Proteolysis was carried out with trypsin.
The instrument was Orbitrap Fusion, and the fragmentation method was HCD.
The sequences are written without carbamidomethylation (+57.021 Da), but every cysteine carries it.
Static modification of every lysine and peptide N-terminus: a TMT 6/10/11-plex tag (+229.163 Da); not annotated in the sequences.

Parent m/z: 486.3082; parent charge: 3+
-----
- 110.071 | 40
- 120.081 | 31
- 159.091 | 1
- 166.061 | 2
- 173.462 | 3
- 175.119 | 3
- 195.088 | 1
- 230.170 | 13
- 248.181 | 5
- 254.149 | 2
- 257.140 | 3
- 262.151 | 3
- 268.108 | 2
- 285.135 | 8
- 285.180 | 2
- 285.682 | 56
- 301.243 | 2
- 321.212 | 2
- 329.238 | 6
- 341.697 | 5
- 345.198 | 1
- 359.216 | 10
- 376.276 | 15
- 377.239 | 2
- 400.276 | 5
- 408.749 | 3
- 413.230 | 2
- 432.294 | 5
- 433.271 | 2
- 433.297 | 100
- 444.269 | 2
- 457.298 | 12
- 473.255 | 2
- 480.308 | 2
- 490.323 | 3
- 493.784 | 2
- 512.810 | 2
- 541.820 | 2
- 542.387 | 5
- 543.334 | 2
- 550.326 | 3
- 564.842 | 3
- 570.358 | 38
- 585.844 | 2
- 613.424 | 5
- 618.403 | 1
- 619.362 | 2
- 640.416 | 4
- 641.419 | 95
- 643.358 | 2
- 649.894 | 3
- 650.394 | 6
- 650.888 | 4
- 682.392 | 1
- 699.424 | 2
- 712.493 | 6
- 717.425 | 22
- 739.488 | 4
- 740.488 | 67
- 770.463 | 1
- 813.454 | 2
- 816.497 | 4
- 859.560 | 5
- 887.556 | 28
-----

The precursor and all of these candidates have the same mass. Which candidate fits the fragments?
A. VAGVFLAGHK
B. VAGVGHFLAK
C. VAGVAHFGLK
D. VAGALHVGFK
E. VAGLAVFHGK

Answer: E
Match counts for b and y ions: 8 for A, 5 for B, 5 for C, 8 for D and 17 for E.

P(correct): 0.99
Assigned peaks:
ion	m/z
imm H	110.07
imm F	120.08
internal HG	195.09
intact tag	230.17
internal FH-CO	257.14
internal FH	285.14
y3++	285.68
a1	301.24
b1	329.24
y4++	359.22
y1	376.28
b2	400.28
y5++	408.75
y2	433.30
y6++	444.27
b3	457.30
b8++	512.81
y9++	564.84
y3	570.36
a5	613.42
b5	641.42
a6	712.49
y4	717.43
b6	740.49
y5	816.50
a7	859.56
b7	887.56